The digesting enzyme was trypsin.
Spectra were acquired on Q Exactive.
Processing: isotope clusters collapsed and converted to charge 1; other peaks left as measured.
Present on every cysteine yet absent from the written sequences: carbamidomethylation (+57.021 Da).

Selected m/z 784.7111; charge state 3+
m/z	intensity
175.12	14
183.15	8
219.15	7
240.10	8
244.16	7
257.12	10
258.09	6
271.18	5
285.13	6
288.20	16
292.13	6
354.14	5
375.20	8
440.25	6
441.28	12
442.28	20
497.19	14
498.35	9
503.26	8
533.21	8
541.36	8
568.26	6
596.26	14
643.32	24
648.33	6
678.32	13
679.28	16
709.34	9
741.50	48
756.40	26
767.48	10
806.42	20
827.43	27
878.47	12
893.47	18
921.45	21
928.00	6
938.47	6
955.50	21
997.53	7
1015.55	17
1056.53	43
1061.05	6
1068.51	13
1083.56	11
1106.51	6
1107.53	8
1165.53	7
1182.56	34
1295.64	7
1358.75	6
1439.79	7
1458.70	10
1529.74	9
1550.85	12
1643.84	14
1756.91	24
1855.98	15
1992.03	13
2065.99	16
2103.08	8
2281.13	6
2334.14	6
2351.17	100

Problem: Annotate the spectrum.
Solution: 175.12 (y1) | 643.32 (y5) | 756.40 (y6) | 827.43 (y7) | 955.50 (y8) | 1083.56 (y9) | 375.20 (b3) | 503.26 (b4) | 1106.51 (b9) | 938.47 (y8-NH3) | 219.15 (a2)

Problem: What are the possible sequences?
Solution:
1. FVQQPCFQAYQQALNPQER, secure

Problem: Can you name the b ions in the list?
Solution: b3, b4 and b9.